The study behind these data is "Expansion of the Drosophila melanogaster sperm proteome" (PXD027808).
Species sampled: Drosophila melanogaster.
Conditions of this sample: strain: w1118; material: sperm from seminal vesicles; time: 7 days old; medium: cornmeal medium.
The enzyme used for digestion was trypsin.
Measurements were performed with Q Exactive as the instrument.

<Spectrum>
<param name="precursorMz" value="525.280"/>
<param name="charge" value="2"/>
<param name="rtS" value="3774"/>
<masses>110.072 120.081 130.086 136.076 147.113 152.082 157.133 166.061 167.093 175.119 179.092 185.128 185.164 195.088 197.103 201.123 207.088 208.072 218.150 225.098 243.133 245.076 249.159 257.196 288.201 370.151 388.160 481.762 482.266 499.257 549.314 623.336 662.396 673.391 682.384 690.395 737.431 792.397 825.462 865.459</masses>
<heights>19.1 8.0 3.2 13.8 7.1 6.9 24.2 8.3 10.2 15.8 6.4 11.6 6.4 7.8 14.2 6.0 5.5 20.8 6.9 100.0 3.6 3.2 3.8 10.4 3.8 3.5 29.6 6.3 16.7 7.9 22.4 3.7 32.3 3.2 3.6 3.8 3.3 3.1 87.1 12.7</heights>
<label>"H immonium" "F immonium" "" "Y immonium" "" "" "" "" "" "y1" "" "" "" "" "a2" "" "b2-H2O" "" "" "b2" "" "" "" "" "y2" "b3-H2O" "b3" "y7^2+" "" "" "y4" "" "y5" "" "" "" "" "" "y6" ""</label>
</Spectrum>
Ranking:
1. SHYIFNLR (50%)
2. SHYLFNLR (50%)
The sequence fits with Ile and with Leu.